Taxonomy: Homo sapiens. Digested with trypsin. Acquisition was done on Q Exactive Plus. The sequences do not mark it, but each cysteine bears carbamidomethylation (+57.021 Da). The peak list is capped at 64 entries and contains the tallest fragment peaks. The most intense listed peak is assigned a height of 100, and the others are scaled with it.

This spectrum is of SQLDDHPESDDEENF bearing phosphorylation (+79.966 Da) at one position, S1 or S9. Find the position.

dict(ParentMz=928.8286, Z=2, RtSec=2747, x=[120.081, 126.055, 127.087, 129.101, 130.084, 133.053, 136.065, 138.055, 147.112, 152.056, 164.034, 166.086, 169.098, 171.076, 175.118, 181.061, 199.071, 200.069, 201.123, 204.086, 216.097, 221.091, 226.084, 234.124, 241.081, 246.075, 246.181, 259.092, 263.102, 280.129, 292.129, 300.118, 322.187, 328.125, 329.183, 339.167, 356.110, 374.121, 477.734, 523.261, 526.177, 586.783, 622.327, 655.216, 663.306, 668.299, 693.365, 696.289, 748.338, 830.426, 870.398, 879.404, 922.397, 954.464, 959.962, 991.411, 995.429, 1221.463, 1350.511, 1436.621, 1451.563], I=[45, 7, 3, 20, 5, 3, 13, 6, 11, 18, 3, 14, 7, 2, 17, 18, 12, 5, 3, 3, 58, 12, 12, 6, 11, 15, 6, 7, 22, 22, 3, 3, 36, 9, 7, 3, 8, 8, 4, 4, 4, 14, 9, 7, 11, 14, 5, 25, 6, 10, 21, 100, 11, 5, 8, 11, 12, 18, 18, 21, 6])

On the basis of b2 at 216.097, b6 at 696.289 and b8 at 922.397, the site that fits is S9, not S1. The modified residue is S9: SQLDDHPES[Phospho]DDEENF.

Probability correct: 99%
Marked peaks:
  216.097 b2
  120.081 imm(F)
  696.289 b6
  280.129 y2
  263.102 y2-NH3
  1221.463 b11-H3PO4
  1350.511 b12-H3PO4
  668.299 a6
  166.086 y1
  199.071 b2-NH3
  991.411 b9-H3PO4
  922.397 b8
  356.110 int(DEE-H2O)
  374.121 int(DEE)
  329.183 b3